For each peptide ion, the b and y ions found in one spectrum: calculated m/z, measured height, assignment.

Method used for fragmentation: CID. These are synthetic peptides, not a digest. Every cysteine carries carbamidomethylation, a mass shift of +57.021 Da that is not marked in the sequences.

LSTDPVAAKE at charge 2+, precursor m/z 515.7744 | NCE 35
148.06 28 y1+
201.12 253 b2+
259.15 42 y5++
276.16 661 y2+
302.17 14 b3+
307.68 141 y6++
347.19 155 y3+
365.19 14 y7++
415.72 141 y8++
417.20 535 b4+
418.23 295 y4+
442.25 42 b9++
459.23 169 y9++
613.32 225 b6+
614.35 999 y6+
684.36 197 b7+
729.38 239 y7+
755.39 943 b8+
830.43 872 y8+
883.49 225 b9+
917.46 225 y9+

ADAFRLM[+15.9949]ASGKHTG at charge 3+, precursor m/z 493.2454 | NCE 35
177.09 20 y2+
187.07 90 b2+
258.11 40 b3+
293.65 20 y6++
314.15 30 y3+
402.69 30 y8++
411.20 50 b7++
442.24 20 y4+
446.72 30 b8++
459.23 70 y9++
499.26 20 y5+
518.75 20 b10++
537.28 130 y10++
561.28 20 b5+
586.29 50 y6+
610.81 270 y11++
646.33 999 y12++
651.32 70 b12++
657.33 60 y7+
674.36 20 b6+
703.85 270 y13++
821.40 10 b7+

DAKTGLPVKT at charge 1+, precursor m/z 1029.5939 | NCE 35
315.17 10 b3+
416.21 10 b4+
444.28 330 y4+
473.24 10 b5+
557.37 30 y5+
586.32 749 b6+
614.39 140 y6+
683.37 30 b7+
715.43 210 y7+
782.44 330 b8+
843.53 150 y8+
910.54 999 b9+
914.57 679 y9+

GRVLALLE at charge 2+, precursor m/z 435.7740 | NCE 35
148.06 350 y1+
261.14 430 y2+
305.71 20 b6++
313.20 10 b3+
362.25 569 b7++
374.23 80 y3+
407.26 10 y7++
426.28 260 b4+
445.27 50 y4+
497.32 120 b5+
610.40 500 b6+
723.49 999 b7+

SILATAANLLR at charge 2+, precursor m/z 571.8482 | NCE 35
175.12 304 y1+
201.12 304 b2+
288.20 521 y2+
314.21 478 b3+
379.73 43 y7++
385.24 304 b4+
401.29 174 y3+
415.25 43 y8++
471.79 999 y9++
486.29 391 b5+
515.33 608 y4+
528.33 174 y10++
557.33 478 b6+
586.37 956 y5+
628.37 217 b7+
657.40 739 y6+
742.41 87 b8+
758.45 956 y7+
829.49 825 y8+
855.49 348 b9+
942.57 695 y9+
968.58 348 b10+